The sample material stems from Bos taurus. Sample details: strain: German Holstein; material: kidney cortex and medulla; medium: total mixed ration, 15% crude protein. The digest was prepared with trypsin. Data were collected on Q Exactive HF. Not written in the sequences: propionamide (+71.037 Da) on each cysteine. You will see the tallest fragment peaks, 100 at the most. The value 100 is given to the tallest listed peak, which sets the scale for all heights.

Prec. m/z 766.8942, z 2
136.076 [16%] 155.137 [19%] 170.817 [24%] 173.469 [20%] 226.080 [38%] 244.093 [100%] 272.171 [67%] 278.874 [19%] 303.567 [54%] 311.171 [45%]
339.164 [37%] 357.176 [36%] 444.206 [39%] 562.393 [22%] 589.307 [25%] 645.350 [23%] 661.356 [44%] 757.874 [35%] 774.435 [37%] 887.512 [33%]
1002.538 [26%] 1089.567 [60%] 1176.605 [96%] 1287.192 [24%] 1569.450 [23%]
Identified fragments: 226.080 b2-H2O, 244.093 b2, 339.164 b3-H2O, 357.176 b3, 444.206 b4, 645.350 y11 2+, 661.356 y5, 757.874 p-H2O 2+, 774.435 y6, 887.512 y7, 1002.538 y8, 1089.567 y9, 1176.605 y10
Suggested sequence: [Formyl]-QSLSSDIIEEQKK
Estimated confidence: 90%
Runners-up: none
Molecular formula: C64H109N17O26
Share of listed intensity explained: 63%
Bond coverage: 7 of 12
Species: Bos taurus